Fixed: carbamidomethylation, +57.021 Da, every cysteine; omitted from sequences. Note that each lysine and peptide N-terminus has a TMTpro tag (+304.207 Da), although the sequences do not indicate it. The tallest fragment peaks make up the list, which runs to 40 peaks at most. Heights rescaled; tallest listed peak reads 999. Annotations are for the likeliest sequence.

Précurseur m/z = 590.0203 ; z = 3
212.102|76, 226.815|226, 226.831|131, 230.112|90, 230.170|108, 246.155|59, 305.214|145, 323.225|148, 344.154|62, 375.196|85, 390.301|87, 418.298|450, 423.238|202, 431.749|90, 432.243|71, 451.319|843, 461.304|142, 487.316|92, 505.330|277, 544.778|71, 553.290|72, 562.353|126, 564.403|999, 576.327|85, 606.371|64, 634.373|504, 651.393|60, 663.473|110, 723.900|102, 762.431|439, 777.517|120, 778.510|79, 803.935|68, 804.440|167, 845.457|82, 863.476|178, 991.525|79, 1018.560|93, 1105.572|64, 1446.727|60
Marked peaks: [(451.319, "y1"), (564.403, "y2"), (663.473, "y3"), (777.517, "y4"), (418.298, "b1"), (505.330, "b2"), (634.373, "b3"), (762.431, "b4"), (863.476, "b5"), (1105.572, "b7"), (487.316, "b2-H2O"), (390.301, "a1"), (606.371, "a3"), (212.102, "QT-H2O internal"), (230.112, "QT internal"), (344.154, "TQN internal"), (305.214, "intact tag")]
Sequences that fit:
1) ISEQTQNVLK (prob. 0.99)
PTMs: only the fixed ones | Elemental formula: C65[13C]14H136N16[15N]4O24 | Calculated monoisotopic mass: 1767.0387 Da | Mass error: +0.2 ppm | Explained intensity: 66% | Bonds covered: 9 of 9 | Protein match: Cation transport ATPase, E1-E2 family (Bd2609, Q6MK07) | Location: 742-751 | Observed mass: 1767.039 Da | Order not shown by the fragments: none

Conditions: Source species: Bdellovibrio bacteriovorus HD100. Sample details: strain: HD100 and K-12 MG1655; material: cell pellet; genotype: wild type; medium: Ca/HEPES buffer. The digesting enzyme was trypsin. Data acquired on Orbitrap Fusion Lumos.